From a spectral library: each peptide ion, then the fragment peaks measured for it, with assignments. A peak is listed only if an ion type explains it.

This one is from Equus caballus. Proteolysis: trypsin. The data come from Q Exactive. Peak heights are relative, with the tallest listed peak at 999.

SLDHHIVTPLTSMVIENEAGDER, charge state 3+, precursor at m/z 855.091
1349.6034 [92] "y12"
1283.6786 [80] "b12-H2O"
1262.5698 [100] "y11"
1131.5310 [394] "y10"
1113.6135 [119] "b10"
1032.4641 [709] "y9"
919.3795 [546] "y8"
903.4720 [300] "b8"
902.3580 [83] "y8-NH3"
901.3681 [102] "y8-H2O"
885.4620 [404] "b8-H2O"
802.4242 [331] "b7"
790.3354 [403] "y7"
708.3645 [106] "b13-H2O++ 13C"
707.8642 [77] "b13-H2O++"
703.3554 [276] "b6"
676.2922 [99] "y6"
675.3594 [84] "a6"
651.3503 [119] "b12++"
642.3476 [390] "b12-H2O++"
607.8351 [98] "b11++"
598.8289 [186] "b11-H2O++"
590.2711 [269] "b5"
562.2759 [91] "a5"
557.3090 [255] "b10++"
547.2505 [322] "y5"
501.2685 [98] "b9++ 13C"
500.7661 [80] "b9++"
491.7620 [154] "b9-H2O++"
476.2128 [126] "y4"
452.2406 [112] "b8++"
443.2356 [119] "b8-H2O++"
312.1929 [166] "internal-TPL"
304.1631 [999] "y2"
294.1828 [197] "internal-TPL-H2O"
243.1348 [123] "internal-IE"
211.1453 [124] "internal-PL"
199.1086 [131] "internal-TP"
183.1502 [230] "internal-PL-CO"
175.1199 [288] "y1"
173.1294 [97] "a2"
110.0723 [103] "imm(H)"
104.0539 [203] "imm(M)"
Confidence: 99%